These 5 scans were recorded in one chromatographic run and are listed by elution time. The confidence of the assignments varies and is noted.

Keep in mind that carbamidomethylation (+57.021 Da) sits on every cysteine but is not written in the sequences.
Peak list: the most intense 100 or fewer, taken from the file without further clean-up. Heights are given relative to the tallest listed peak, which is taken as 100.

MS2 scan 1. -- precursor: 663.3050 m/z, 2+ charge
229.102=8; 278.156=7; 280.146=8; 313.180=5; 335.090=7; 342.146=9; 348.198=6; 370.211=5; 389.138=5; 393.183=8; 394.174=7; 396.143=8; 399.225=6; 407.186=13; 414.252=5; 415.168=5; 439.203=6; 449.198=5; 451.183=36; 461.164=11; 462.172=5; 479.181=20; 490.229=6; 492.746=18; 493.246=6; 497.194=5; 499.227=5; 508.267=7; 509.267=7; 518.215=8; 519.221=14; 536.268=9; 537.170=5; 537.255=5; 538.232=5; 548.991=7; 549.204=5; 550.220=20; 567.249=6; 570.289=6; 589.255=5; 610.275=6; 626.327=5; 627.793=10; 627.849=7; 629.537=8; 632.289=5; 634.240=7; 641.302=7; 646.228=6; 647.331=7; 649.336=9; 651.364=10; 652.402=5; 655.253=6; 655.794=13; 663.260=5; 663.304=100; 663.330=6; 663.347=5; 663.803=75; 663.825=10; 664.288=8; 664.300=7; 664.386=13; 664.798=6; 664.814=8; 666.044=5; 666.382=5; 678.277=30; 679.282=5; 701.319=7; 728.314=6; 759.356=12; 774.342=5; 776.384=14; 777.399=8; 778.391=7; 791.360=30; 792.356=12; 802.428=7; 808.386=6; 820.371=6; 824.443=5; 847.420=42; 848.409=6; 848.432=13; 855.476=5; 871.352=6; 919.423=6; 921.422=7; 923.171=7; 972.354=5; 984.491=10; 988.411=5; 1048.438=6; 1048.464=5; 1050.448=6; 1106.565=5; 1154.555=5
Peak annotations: no assignments
Assignment: unknown

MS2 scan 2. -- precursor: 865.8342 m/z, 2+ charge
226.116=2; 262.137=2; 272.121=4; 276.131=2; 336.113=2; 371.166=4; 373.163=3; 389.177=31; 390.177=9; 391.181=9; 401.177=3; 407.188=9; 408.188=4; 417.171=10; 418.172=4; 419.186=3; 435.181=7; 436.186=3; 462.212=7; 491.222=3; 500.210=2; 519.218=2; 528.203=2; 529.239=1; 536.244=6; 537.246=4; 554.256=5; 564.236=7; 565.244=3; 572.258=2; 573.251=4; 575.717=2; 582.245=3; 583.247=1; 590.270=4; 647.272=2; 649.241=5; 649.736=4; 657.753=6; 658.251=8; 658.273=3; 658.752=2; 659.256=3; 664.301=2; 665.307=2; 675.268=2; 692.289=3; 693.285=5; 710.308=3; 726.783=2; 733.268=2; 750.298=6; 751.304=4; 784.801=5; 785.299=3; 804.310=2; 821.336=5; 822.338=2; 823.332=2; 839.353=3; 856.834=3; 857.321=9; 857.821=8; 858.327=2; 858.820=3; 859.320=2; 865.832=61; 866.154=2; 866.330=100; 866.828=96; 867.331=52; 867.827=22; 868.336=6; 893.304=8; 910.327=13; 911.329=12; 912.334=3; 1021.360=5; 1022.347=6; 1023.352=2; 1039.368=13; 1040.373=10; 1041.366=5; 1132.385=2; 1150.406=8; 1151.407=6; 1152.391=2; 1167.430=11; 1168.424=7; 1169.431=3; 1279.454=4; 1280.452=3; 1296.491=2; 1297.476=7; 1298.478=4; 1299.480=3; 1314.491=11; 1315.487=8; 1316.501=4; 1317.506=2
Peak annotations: no assignments
Assignment: unassigned

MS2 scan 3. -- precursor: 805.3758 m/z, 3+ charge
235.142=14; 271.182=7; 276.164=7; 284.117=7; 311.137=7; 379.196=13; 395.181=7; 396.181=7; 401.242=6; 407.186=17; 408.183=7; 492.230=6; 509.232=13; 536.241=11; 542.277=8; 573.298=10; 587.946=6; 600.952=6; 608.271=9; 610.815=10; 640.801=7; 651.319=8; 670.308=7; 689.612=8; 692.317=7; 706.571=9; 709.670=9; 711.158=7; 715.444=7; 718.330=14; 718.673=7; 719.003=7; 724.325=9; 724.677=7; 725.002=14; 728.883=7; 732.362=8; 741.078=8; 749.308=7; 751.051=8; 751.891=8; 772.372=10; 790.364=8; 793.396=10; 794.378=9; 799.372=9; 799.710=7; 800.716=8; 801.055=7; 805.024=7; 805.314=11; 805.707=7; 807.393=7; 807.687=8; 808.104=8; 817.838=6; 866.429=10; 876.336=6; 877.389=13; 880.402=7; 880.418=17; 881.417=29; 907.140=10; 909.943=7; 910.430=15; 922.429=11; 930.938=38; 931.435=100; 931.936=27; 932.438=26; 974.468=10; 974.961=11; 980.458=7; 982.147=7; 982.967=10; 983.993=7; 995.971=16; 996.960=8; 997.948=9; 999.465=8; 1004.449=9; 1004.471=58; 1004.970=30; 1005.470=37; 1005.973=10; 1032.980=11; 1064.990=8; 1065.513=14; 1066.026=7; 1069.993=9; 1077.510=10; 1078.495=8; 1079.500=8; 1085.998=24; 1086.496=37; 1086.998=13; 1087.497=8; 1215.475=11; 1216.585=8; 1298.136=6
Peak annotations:
276.16,y(2)
790.36,y(6)
877.39,y(7)
1077.51,y(9)
880.42,y(14)++
930.94,y(15)++
1004.47,y(16)++
1086.00,y(17)++
407.19,b(4)
1069.99,b(18)++
922.43,y(15)-NH3++
995.97,y(16)-NH3++
536.24,b(5)-H2O
379.20,a(4)
799.37,precursor-H2O+++
799.71,precursor-H2O+++ isotope
1004.97,y(16)++ isotope
1005.47,y(16)++ 2nd isotope
1005.97,y(16)++ 3rd isotope
1086.50,y(17)++ isotope
1087.00,y(17)++ 2nd isotope
1087.50,y(17)++ 3rd isotope
Assignment: GSVYFTCTK[Carbamyl]IHSLSPWCATR (prob. 0.85)

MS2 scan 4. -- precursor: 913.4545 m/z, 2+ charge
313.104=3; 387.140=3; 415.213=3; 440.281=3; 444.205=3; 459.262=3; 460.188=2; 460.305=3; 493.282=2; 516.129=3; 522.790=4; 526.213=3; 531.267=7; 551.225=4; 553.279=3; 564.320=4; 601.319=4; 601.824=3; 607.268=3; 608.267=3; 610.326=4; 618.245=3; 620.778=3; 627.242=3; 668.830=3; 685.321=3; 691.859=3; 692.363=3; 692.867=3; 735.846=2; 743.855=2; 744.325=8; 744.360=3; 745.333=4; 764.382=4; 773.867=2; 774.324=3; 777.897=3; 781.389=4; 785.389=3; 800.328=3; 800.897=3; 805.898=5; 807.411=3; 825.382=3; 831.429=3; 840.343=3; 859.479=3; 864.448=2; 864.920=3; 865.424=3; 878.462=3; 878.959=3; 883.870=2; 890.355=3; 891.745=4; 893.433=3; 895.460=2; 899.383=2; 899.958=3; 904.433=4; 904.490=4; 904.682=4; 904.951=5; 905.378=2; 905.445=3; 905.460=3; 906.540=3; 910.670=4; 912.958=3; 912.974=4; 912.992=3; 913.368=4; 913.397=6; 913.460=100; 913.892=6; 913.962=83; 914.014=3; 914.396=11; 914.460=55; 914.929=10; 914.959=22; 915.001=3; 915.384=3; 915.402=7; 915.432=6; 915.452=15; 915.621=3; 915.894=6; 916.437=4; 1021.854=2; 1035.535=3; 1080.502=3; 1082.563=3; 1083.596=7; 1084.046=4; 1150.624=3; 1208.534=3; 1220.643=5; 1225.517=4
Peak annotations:
531.27,y(4)
610.33,y(10)++
691.86,y(11)++
444.21,b(4)
607.27,b(5)
744.33,b(6)
601.32,y(10)-H2O++
904.95,precursor-NH3++
913.46,precursor++
601.82,y(10)-H2O++ isotope
692.36,y(11)++ isotope
692.87,y(11)++ 2nd isotope
745.33,b(6) isotope
905.45,precursor-NH3++ isotope
905.46,precursor-NH3++ isotope
913.96,precursor++ isotope
914.46,precursor++ 2nd isotope
914.96,precursor++ 3rd isotope
Assignment: ENSLYHPILDIPQMR (prob. 0.25); or QHRMAIPSGGLTEICR (prob. 0.15)

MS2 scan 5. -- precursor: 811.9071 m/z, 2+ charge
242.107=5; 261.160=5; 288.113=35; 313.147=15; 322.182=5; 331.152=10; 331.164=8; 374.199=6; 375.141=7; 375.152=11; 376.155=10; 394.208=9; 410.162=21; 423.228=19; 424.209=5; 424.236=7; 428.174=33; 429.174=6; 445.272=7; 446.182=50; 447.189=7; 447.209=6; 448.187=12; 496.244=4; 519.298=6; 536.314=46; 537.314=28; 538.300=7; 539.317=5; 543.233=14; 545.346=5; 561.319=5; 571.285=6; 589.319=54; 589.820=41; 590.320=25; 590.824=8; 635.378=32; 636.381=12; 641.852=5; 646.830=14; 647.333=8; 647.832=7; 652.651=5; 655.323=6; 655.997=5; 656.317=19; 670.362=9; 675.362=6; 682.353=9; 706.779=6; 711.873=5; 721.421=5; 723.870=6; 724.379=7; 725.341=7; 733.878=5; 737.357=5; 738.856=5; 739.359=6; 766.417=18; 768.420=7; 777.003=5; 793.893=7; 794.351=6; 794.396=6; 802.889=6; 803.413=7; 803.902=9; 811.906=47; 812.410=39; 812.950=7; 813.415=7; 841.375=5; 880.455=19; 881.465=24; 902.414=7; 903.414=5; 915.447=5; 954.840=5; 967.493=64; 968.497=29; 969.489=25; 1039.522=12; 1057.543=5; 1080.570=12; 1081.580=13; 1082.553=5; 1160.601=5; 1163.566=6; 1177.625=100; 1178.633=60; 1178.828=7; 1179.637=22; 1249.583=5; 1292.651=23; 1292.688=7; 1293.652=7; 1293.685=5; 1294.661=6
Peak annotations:
322.18,y(2)
423.23,y(3)
536.31,y(4)
635.38,y(5)
766.42,y(6)
880.46,y(7)
967.49,y(8)
1080.57,y(9)
1177.63,y(10)
589.32,y(10)++
1292.65,y(11)
646.83,y(11)++
682.35,y(12)++
331.16,b(4)
446.18,b(5)
543.23,b(6)
656.32,b(7)
1160.60,y(10)-NH3
723.87,y(13)-H2O++
242.11,b(3)-H2O
313.15,b(4)-H2O
428.17,b(5)-H2O
725.34,b(8)-H2O
802.89,precursor-H2O++
811.91,precursor++
288.11,internal TAD
429.17,b(5)-H2O isotope
447.19,b(5) isotope
537.31,y(4) isotope
589.82,y(10)++ isotope
590.32,y(10)++ 2nd isotope
590.82,y(10)++ 3rd isotope
636.38,y(5) isotope
647.33,y(11)++ isotope
647.83,y(11)++ 2nd isotope
812.41,precursor++ isotope
968.50,y(8) isotope
1081.58,y(9) isotope
1178.63,y(10) isotope
1179.64,y(10) 2nd isotope
1293.65,y(11) isotope
1294.66,y(11) 2nd isotope
Assignment: ASTADPLSNMVLTFR (prob. 0.99)

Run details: Experimental condition: organism: Macaca fascicularis; material: sperm. For digestion, trypsin was used. Recorded on timsTOF Pro.